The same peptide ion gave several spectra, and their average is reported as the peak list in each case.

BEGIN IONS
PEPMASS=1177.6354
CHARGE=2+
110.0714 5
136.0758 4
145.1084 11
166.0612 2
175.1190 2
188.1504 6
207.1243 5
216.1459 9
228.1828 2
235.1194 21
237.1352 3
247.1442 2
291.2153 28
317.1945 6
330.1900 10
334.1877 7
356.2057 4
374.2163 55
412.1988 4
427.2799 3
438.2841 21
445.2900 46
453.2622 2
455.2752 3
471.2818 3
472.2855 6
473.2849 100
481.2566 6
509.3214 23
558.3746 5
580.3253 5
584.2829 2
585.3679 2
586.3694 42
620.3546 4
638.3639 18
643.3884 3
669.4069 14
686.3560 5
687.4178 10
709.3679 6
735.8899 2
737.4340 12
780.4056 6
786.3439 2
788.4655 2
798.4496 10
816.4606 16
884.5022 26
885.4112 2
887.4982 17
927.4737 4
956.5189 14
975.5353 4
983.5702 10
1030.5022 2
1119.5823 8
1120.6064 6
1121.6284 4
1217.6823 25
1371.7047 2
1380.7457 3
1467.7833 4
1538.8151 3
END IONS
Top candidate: [+144.1021]-ATGVITEASYPHVFVEAFK[+144.1021]
Confidence: 0.99
Theoretical neutral mass: 2353.2562 Da; Backbone bonds with an ion: 17 of 18
Explained peaks: 291.22 = y1; 438.28 = y2; 509.32 = y3; 638.36 = y4; 737.43 = y5; 884.50 = y6; 983.57 = y7; 1217.68 = y9; 1380.75 = y10; 1467.78 = y11; 1538.82 = y12; 216.15 = b1; 317.19 = b2; 374.22 = b3; 473.28 = b4; 586.37 = b5; 687.42 = b6; 816.46 = b7; 887.50 = b8; 1371.70 = b12; 686.36 = b12^2+; 735.89 = b13^2+; 620.35 = y4-18; 356.21 = b3-18; 455.28 = b4-18; 669.41 = b6-18; 798.45 = b7-18; 956.52 = b9-18; 1119.58 = b10-18; 188.15 = a1; 445.29 = a4; 558.37 = a5; 788.47 = a7; 207.12 = internal PH-28; 235.12 = internal PH; 237.14 = internal HV; 247.14 = internal VF; 334.19 = internal PHV; 481.26 = internal PHVF; 580.33 = internal PHVFV; 709.37 = internal PHVFVE; 110.07 = immonium H; 136.08 = immonium Y; 145.11 = tag ion

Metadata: Organism(s): Plasmodium falciparum. Fragmentation mode: HCD.